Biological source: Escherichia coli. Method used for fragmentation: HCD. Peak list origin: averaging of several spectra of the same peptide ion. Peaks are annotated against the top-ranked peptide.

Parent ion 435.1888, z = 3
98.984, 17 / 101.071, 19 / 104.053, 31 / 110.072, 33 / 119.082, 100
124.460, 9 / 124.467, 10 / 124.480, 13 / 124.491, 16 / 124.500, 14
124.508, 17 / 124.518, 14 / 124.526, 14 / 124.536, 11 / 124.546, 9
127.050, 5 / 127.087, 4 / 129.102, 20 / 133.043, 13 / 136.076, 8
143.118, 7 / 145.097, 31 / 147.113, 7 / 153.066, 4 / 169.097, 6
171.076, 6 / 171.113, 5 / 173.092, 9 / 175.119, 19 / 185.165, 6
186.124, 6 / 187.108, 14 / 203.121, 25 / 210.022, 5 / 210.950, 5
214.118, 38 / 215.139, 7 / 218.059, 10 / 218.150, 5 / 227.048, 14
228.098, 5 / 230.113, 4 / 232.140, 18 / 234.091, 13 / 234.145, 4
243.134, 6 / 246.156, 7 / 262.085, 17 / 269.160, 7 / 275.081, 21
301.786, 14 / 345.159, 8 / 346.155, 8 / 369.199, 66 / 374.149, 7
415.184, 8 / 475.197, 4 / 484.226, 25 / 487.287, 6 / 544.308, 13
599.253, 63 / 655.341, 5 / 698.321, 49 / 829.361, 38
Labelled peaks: y3 = 369.199, y5 = 599.253, y6 = 698.321, internal-GGV = 214.118, y7 = 829.361, imm. H = 110.072, imm. M = 104.053, y4 = 484.226, internal-C(cam)GG = 275.081, y1 = 175.119, y2 = 232.140, b2 = 262.085, imm. C(cam) = 133.043, a2 = 234.091, internal-GGVM = 345.159, y7²⁺ = 415.184, internal-C(cam)GGV = 374.149, b5 = 475.197
ID: TC(cam)GGVMVDDHGR
Chance of being right: 0.99
Molecular formula: C50H82N18O19S2; Source protein: L-aspartate oxidase (nadB, P10902); Species: Escherichia coli